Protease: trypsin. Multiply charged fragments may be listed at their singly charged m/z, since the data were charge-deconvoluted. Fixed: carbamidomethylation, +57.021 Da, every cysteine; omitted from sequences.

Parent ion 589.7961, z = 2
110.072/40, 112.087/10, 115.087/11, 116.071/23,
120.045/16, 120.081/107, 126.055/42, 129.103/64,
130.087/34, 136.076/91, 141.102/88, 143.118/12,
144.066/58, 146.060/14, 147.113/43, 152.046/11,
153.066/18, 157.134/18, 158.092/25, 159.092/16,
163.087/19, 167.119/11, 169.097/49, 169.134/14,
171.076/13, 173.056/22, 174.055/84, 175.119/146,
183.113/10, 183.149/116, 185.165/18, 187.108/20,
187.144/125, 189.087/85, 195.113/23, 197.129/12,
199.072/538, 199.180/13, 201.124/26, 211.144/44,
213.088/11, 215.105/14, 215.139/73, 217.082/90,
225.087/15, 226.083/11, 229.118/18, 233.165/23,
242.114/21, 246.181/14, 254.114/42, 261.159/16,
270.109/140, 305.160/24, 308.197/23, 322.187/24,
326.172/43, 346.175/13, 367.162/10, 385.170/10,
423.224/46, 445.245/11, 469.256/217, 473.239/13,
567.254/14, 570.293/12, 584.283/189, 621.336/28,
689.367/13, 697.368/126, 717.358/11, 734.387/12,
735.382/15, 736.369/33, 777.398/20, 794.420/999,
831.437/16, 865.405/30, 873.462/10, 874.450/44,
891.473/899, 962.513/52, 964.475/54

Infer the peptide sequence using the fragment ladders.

The precursor at m/z 589.7961 with charge 2+ has a neutral mass of 1177.578 Da.

y fragments, read from the C-terminus, starting with one water and one proton (19.018):
y1 175.119: +156.101 = R
y2 322.187: +147.068 = F
y3 469.256: +147.069 = F
y4 584.283: +115.027 = D
y5 697.368: +113.085 = L/I
y6 794.420: +97.052 = P
y7 891.473: +97.053 = P
y8 962.513: +71.040 = A
Delta (MH+ - last y): 216.07 = possibly D + T, or E + S

Stepping through the b ions from the N-terminus, beginning from a proton (1.007):
b2 217.082: +216.075 = possibly D + T, or E + S
b4 385.170: +168.088 = possibly A + P

Reading, N- to C-terminus: <216.075>APPLDFFR (unresolved stretches are given as masses). Read L as L or I.

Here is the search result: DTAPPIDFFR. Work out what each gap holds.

- DT: calculated 216.075, observed 216.075
The peptide's calculated mass is 1177.577 Da.

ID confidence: 99%
Marked peaks: 112.087 imm R-17; 120.081 imm F; 141.102 AP-28 internal; 158.092 y(1)-17; 167.119 PP-28 internal; 169.097 AP internal; 175.119 y(1); 183.149 PI-28 internal; 189.087 a(2); 195.113 PP internal; 199.072 b(2)-18; 201.124 ID-28 internal; 211.144 PI internal; 217.082 b(2); 229.118 ID internal; 270.109 b(3)-18; 305.160 y(2)-17; 308.197 PPI internal; 322.187 y(2); 326.172 PID internal; 367.162 b(4)-18; 385.170 b(4); 423.224 PPID internal; 469.256 y(3); 473.239 PIDF internal; 567.254 y(4)-17; 570.293 PPIDF internal; 584.283 y(4); 697.368 y(5); 717.358 PPIDFF internal; 777.398 y(6)-17; 794.420 y(6); 873.462 y(7)-18; 874.450 y(7)-17; 891.473 y(7); 962.513 y(8)